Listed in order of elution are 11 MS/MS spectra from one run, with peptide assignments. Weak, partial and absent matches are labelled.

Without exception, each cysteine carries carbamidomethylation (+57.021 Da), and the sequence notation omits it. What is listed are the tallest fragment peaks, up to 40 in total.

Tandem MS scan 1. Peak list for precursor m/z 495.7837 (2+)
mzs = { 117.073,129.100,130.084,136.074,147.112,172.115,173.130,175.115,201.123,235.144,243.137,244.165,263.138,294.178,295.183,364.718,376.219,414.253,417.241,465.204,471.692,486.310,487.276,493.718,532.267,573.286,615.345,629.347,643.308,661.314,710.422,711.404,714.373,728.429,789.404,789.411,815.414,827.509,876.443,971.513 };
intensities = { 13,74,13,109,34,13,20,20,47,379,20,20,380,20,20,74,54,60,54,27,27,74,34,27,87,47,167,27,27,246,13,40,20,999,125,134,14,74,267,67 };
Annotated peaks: 728.429 y6, 263.138 b2, 235.144 a2, 615.345 y5, 136.074 imm(Y), 486.310 y4, 364.718 y6^2, 827.509 y7, 414.253 y7^2, 376.219 b3, 711.404 y6-17, 487.276 precursor-17^2, 147.112 y1, 244.165 y2, 130.084 y1-17, 710.422 y6-18
First choice: YVLENKPK
Certainty: 90%

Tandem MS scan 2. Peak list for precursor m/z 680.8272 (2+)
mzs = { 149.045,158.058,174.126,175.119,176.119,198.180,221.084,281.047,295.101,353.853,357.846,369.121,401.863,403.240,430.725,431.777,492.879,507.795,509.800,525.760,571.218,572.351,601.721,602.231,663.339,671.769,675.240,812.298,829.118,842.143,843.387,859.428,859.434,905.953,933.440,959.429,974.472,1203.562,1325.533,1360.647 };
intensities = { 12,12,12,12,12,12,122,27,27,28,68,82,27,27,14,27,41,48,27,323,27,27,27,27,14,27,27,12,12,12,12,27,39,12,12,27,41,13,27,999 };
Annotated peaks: 1360.647 precursor, 974.472 y8, 859.428 y7, 175.119 y1
First choice: NGSKDQNDLVDR
Certainty: 45%

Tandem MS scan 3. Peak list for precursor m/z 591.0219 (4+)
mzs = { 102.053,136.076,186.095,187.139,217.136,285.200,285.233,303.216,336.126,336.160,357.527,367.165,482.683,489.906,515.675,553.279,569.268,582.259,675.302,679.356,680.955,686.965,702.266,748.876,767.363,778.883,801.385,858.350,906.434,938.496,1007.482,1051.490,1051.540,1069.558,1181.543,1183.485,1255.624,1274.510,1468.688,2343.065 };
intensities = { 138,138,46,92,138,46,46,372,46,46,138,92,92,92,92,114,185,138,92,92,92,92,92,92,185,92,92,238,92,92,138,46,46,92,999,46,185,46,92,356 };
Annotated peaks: 303.216 y2, 858.350 b7-18, 1255.624 y10, 686.965 b17^3, 1069.558 y8, 1468.688 y12-17, 1274.510 b11-18, 1051.540 y8-18
First choice: EAFHEFDETADHRWTADKR
Certainty: 55%

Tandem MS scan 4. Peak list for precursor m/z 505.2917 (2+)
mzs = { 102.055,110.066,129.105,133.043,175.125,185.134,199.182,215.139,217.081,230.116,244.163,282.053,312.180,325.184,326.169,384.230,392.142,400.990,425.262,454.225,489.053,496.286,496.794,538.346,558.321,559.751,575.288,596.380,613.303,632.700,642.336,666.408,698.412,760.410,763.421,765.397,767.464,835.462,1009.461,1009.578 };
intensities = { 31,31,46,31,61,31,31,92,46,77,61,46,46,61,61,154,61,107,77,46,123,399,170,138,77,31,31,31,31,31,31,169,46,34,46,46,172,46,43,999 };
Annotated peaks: 1009.578 precursor, 496.286 precursor-18^2, 767.464 y6, 666.408 y5, 384.230 y6^2, 538.346 y4, 215.139 a2, 425.262 y3, 326.169 b3-18, 312.180 y2, 454.225 b4-18, 698.412 b6, 835.462 b7, 102.055 a1
First choice: ELTQLLHR
Certainty: 95%

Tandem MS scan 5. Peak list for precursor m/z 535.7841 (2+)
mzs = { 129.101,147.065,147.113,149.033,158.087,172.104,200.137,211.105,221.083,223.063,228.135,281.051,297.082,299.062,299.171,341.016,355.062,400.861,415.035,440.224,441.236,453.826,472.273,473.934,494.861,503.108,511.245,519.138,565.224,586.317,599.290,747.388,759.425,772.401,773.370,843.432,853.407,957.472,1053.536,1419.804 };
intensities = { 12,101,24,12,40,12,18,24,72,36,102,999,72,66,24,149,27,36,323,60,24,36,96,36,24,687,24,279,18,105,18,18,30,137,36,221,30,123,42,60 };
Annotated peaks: 843.432 y7, 772.401 y6, 957.472 y8, 586.317 y5, 228.135 b2, 472.273 y4, 147.113 y1, 211.105 b2-17, 299.171 b3, 200.137 a2, 599.290 b5, 129.101 y1-18
First choice: INAWNPEVK
Certainty: 98%

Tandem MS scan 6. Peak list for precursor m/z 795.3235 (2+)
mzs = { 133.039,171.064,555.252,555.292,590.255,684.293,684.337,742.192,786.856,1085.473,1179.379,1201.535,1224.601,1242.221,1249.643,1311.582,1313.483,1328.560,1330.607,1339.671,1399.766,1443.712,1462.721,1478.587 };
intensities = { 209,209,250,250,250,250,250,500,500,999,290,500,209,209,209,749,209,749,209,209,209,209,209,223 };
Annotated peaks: 1085.473 y8, 1328.560 y10, 555.252 y4
First choice: CTQDCEIQNYMK
Certainty: 75%

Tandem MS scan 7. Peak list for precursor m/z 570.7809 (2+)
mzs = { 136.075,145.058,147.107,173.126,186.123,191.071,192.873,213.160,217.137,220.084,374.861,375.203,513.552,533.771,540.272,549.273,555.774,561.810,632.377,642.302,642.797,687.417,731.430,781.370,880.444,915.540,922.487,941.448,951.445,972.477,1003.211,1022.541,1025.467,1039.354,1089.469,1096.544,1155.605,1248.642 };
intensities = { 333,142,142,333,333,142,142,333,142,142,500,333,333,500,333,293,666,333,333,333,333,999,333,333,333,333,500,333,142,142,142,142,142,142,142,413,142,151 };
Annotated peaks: no assignments
First choice: no peptide assigned

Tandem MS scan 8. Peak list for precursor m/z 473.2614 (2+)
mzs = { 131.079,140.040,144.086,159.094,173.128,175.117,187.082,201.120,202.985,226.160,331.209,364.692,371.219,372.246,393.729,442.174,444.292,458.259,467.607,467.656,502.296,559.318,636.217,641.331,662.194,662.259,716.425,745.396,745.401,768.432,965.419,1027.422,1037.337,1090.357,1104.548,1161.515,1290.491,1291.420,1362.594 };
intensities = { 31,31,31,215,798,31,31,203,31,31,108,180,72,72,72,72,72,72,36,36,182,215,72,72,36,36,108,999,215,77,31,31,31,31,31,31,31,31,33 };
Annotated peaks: 173.128 a2, 559.318 y5, 745.401 y6, 159.094 imm(W), 201.120 b2, 364.692 y6-17^2, 331.209 y3, 444.292 y4, 175.117 y1
First choice: SLWDLGVR
Certainty: 90%

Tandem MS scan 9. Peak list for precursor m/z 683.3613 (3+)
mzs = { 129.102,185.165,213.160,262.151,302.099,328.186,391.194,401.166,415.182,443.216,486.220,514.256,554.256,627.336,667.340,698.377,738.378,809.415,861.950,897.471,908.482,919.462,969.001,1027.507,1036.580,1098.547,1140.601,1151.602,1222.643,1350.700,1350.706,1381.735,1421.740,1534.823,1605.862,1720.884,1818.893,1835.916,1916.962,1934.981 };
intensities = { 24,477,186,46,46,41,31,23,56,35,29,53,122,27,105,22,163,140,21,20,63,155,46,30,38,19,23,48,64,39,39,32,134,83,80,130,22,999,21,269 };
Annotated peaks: 809.415 y6, 1222.643 b11-17, 908.482 y7, 1036.580 y8, 1140.601 b10
First choice: QLPCISQANKVT[Phospho]NLLLR
Certainty: 35%
Alternative assignments: IAYRLM[Oxidation]STAQRHSDGVVK, probability 15%

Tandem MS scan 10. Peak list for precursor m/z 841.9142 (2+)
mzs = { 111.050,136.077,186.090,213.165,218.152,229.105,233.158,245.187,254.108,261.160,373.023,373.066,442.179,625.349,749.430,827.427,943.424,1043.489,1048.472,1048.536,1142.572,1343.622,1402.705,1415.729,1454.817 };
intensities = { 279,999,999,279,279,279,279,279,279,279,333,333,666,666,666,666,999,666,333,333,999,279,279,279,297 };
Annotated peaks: 1142.572 y10, 625.349 y5, 827.427 y7, 1043.489 y9
First choice: DNPITVSEMAVFFGR
Certainty: 90%

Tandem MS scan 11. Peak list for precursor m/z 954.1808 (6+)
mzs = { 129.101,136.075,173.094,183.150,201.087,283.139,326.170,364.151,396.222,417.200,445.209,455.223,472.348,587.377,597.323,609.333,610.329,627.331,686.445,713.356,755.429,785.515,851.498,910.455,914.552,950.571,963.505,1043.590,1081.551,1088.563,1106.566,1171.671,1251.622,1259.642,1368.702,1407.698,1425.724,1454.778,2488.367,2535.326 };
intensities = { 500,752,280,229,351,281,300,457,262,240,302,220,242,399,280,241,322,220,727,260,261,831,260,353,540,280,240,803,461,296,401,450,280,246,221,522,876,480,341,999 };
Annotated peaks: no assignments
First choice: none found

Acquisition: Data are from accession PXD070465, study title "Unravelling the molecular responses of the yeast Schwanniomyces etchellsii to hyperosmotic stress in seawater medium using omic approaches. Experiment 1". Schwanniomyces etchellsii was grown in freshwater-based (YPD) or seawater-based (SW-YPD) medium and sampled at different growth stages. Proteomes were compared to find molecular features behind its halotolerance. Sample conditions: organism: Schwanniomyces etchellsii; strain: CECT 11406; material: yeast cells. Protease: trypsin. The measurements were made on TripleTOF 6600+.